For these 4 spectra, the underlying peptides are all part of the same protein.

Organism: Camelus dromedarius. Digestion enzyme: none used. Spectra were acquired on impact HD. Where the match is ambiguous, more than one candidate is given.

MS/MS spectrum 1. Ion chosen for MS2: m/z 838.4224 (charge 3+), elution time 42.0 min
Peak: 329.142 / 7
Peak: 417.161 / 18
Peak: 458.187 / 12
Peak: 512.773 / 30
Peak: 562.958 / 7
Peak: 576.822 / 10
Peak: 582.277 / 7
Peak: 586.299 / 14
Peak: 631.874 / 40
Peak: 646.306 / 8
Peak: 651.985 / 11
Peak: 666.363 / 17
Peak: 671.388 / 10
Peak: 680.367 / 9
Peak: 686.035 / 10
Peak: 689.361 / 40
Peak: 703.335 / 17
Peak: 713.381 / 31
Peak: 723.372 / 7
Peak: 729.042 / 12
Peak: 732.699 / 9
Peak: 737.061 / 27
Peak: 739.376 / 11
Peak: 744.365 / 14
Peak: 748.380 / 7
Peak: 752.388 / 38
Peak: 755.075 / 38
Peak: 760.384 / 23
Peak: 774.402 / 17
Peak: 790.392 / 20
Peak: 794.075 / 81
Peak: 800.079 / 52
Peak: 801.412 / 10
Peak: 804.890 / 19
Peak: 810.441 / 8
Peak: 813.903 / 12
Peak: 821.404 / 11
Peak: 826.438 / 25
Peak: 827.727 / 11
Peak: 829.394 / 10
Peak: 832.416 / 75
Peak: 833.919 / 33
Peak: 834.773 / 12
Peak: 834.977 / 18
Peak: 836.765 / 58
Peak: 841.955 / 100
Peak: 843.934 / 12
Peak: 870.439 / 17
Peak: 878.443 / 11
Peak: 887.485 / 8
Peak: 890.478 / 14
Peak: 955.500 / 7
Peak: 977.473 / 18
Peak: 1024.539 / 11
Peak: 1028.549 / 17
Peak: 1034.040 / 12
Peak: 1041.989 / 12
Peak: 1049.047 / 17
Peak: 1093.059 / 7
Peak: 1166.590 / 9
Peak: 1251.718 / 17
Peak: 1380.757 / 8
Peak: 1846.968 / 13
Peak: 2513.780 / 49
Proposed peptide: (ac)-SQAEFEKAAEEVKHLKTKPADD, very strong, 99%
Fragment annotation:
mz,ion
329.142,b3
417.161,y4
458.187,b4
512.773,y9(2+)
576.822,y10(2+)
646.306,y6
729.042,y19(3+)
774.402,y7
804.890,b14-18(2+)
813.903,b14(2+)
826.438,y15(2+)
832.416,parent-18(3+)
870.439,b15(2+)
887.485,y8
890.478,y16(2+)
1024.539,y9
1028.549,y18(2+)
1049.047,b18(2+)
1093.059,y19(2+)
1251.718,y11
1380.757,y12

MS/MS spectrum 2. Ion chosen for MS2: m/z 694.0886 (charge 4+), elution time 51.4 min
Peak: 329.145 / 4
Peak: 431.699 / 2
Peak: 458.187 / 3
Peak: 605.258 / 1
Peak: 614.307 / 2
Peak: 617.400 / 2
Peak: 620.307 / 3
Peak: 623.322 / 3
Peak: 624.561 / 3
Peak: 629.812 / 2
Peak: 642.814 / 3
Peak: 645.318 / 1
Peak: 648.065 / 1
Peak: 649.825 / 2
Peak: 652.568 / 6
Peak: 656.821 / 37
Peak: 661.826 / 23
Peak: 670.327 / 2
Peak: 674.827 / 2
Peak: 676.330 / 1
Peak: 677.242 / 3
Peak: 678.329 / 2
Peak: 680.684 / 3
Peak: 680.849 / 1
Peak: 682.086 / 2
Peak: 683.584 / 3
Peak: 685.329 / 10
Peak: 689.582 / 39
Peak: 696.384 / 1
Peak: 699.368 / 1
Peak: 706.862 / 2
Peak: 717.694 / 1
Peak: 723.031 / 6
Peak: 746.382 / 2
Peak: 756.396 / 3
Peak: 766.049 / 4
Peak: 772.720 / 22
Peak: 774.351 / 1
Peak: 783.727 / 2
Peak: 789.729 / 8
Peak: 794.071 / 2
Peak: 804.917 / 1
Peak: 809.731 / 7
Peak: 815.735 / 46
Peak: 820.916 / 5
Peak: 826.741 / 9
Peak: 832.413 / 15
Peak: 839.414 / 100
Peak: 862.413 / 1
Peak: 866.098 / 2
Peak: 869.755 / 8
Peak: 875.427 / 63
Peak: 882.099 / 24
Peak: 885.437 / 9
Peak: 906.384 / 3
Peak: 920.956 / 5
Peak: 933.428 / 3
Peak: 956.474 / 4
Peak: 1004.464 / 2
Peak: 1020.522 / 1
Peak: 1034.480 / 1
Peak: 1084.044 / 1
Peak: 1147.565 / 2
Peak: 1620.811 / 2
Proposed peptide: (ac)-SQAEFEKAAEEVKHLKTKPADDEM, very strong, 99%
Fragment annotation:
mz,ion
329.145,b3
431.699,b7(2+)
458.187,b4
605.258,b5
614.307,y16(3+)
623.322,b16(3+)
629.812,y22(4+)
642.814,y11(2+)
661.826,y23(4+)
677.242,y6
680.684,y18(3+)
689.582,parent-18(4+)
706.862,y12(2+)
756.396,y13(2+)
772.720,y20(3+)
794.071,b21(3+)
815.735,y21(3+)
820.916,y14(2+)
832.413,b22(3+)
839.414,y22(3+)
875.427,b23(3+)
882.099,y23(3+)
885.437,y15(2+)
906.384,y8
920.956,y16(2+)
933.428,b8
956.474,y17(2+)
1004.464,b9
1020.522,y18(2+)
1034.480,y9
1147.565,y10

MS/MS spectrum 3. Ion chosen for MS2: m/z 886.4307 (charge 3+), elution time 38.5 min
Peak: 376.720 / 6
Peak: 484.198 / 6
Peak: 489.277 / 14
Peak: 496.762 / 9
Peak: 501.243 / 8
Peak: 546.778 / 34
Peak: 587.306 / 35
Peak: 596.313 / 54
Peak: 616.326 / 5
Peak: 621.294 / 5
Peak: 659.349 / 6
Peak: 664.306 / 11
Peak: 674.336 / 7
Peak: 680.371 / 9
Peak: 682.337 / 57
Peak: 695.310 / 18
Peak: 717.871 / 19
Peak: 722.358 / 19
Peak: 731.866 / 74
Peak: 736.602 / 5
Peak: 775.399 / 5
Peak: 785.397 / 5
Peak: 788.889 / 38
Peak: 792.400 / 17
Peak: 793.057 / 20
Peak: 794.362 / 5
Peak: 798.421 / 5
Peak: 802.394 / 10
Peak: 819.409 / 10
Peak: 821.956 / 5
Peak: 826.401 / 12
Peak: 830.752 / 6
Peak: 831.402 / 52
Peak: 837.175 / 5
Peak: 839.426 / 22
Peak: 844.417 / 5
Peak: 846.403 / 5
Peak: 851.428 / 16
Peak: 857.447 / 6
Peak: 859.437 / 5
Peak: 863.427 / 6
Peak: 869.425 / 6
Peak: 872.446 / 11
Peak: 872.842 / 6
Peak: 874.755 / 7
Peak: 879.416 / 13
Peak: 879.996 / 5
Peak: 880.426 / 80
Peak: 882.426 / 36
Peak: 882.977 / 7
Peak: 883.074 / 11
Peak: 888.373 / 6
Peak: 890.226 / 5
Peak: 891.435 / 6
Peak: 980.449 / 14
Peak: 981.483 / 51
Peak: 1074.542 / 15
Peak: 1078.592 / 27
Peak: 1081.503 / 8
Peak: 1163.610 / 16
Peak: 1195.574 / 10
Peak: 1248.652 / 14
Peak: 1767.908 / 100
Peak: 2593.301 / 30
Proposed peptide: IYSHYKQATVGDVNTERPGM(ox)LDF, strong, 90% or IYSHYKQATVGDVNTERP(ox)GMLDF, very weak, 5%
The fragments leave the site open.
Fragment annotation for the leading candidate:
mz,ion
501.243,b4
546.778,b9(2+)
587.306,b10-18(2+)
596.313,b10(2+)
664.306,b5
682.337,b12(2+)
695.310,y6
731.866,b13(2+)
788.889,b14(2+)
792.400,b6
839.426,b15(2+)
869.425,y16(2+)
880.426,parent-18(3+)
980.449,y8
1074.542,b9-18
1081.503,y9
1248.652,b11

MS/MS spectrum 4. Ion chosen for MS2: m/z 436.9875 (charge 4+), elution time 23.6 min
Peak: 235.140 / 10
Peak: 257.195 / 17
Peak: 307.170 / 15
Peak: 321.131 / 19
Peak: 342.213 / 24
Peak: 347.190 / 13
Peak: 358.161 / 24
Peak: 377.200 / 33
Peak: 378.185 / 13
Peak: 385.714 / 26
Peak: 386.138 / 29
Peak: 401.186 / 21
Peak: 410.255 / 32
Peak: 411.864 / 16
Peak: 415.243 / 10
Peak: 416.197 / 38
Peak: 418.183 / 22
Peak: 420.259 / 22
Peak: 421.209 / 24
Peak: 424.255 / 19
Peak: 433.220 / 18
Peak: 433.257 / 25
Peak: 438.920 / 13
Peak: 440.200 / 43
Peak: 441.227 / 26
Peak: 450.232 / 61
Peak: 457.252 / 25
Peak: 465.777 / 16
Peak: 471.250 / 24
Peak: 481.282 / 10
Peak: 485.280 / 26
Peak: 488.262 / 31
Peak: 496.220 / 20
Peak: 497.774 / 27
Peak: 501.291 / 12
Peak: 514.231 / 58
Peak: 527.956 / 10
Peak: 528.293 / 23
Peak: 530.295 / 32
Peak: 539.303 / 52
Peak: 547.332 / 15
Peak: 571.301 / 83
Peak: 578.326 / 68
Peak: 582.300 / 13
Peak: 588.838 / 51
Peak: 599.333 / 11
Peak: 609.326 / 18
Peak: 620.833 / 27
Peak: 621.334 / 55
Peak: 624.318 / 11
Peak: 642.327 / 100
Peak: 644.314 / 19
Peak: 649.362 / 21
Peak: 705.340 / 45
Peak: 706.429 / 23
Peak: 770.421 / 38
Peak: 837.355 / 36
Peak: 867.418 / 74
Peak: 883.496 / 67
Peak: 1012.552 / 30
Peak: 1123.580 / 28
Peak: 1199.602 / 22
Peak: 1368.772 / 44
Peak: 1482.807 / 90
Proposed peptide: YVNKVEELKKKYGM(ox), very strong, 99%
Fragment annotation:
mz,ion
235.140,a2
342.213,int(VNK)
358.161,int(VEE)
377.200,y6-17(2+)
385.714,y6(2+)
386.138,y3
420.259,int(KKY)
450.232,y4-64
488.262,b8(2+)
496.220,y4-18
497.774,y8-18(2+)
514.231,y4
527.956,y13(3+)
539.303,y9-64(2+)
571.301,y9(2+)
578.326,y5-64
588.838,y10-64(2+)
620.833,y10(2+)
642.327,y5
770.421,y6
883.496,y7
1012.552,y8
1123.580,y9-18
1368.772,y11
1482.807,y12

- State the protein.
  Acyl-CoA-binding protein (Cadr_000006694, A0A5N4E7I5).

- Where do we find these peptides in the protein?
  SQAEFEKAAEEVKHLKTKPADD (2-23), SQAEFEKAAEEVKHLKTKPADDEM (2-25), IYSHYKQATVGDVNTERPGMLDF (28-50), YVNKVEELKKKYGM (74-87).

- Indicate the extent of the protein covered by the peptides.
  That is 61 of 87 residues, so 70%.